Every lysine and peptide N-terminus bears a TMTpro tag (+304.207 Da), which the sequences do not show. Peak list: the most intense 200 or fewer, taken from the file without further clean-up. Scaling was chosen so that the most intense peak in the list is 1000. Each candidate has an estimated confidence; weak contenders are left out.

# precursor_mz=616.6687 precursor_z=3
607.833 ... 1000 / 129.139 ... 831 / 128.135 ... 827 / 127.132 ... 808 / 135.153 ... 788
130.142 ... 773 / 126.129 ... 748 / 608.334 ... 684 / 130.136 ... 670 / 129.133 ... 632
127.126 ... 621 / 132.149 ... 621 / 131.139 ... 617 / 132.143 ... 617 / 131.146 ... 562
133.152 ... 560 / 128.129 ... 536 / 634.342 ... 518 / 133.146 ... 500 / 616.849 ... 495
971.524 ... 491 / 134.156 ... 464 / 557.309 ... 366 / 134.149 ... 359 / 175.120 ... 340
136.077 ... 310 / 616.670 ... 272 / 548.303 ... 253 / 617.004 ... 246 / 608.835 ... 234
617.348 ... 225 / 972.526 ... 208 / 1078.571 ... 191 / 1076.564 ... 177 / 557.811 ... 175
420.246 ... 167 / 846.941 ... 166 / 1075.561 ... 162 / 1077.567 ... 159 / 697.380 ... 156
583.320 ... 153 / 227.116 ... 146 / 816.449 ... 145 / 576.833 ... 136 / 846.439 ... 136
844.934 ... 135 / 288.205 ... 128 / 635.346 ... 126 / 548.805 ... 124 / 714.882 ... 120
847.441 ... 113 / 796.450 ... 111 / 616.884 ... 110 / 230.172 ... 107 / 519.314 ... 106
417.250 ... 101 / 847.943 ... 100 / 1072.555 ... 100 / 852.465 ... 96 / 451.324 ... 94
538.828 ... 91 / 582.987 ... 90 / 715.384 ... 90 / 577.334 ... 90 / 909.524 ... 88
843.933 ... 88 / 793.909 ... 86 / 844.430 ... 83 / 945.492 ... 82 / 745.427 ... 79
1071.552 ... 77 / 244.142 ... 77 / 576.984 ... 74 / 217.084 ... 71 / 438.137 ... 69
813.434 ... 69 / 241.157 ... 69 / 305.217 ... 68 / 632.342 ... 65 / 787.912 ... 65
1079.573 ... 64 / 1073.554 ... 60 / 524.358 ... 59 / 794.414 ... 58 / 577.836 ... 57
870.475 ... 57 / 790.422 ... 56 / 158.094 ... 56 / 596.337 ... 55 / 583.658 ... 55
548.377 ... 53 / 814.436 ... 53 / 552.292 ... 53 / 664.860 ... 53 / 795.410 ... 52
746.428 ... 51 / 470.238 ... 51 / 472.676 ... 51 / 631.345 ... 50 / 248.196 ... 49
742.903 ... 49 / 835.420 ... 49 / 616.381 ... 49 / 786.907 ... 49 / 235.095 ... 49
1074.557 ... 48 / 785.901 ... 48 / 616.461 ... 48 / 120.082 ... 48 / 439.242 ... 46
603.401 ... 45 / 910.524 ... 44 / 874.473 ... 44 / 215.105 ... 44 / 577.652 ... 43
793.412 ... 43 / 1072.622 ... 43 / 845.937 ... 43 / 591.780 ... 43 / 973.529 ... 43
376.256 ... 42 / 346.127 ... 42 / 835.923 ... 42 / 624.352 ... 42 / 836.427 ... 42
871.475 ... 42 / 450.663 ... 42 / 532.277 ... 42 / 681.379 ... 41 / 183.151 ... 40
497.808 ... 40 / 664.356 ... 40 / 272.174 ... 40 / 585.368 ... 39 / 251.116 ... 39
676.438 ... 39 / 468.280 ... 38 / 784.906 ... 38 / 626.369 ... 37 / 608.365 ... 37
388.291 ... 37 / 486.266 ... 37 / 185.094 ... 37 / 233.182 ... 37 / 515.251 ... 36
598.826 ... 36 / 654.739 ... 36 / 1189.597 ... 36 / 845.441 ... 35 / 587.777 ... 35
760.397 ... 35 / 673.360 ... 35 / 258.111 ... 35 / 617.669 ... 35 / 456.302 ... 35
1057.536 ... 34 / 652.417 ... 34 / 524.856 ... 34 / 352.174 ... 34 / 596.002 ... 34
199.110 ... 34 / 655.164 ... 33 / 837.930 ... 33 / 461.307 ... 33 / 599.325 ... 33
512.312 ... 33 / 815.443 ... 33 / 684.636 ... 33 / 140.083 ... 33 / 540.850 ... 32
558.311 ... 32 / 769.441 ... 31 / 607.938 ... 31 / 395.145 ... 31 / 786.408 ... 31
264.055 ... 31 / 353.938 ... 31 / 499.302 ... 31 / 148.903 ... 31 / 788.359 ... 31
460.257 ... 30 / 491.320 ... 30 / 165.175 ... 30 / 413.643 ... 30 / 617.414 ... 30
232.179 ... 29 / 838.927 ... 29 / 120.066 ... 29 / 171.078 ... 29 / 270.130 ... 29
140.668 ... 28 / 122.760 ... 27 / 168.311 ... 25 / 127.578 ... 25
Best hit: DVDSRPEIQRLDT - secure
Modified residues: only the fixed ones | Molecular formula: C71[13C]7H131N21[15N]2O28 | Calculated monoisotopic mass: 1846.9709 Da | Precursor mass error: +7.2 ppm | Share of listed intensity explained: 62% | Source protein: CKLF-like MARVEL transmembrane domain-containing protein 4 (Cmtm4, Q8CJ61) | Position in protein: 196-208 | Protein's organism: Mus musculus
Assigned peaks:
ion	m/z
y10^2	607.833
reporter ion	129.139
reporter ion	128.135
reporter ion	127.132
reporter ion	135.153
reporter ion	130.142
reporter ion	126.129
y10^2 13C	608.334
reporter ion	130.136
reporter ion	129.133
reporter ion	127.126
reporter ion	132.149
reporter ion	131.139
reporter ion	132.143
reporter ion	131.146
reporter ion	133.152
reporter ion	128.129
b3	634.342
reporter ion	133.146
y8	971.524
reporter ion	134.156
reporter ion	134.149
precursor^3	616.670
precursor^3 13C	617.004
y10^2 13C2	608.835
y8 13C	972.526
b1	420.246
b3 13C	635.346
y12^2	714.882
b2	519.314
y12^2 13C	715.384
y6	745.427
y2-H2O	217.084
tag ion	305.217
y5	632.342
b7^2	552.292
b9-NH3^2 13C	664.860
y6 13C	746.428
int SRPE	470.238
y2	235.095
b5^2	439.242
y7	874.473
y8 13C2	973.529
int PEIQR	624.352
b9-NH3^2	664.356
y8^2	486.266
y10-H2O^2	598.826
y10-H2O^2 13C	599.325
a2	491.320
y1	120.066

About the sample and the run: Sample species: Mus musculus. Sample details: run type: fraction series; material: neocortex; fraction: basic pH fraction 30. The protein sample was treated with trypsin for digestion. Instrument = Orbitrap Exploris 480; fragmentation = HCD.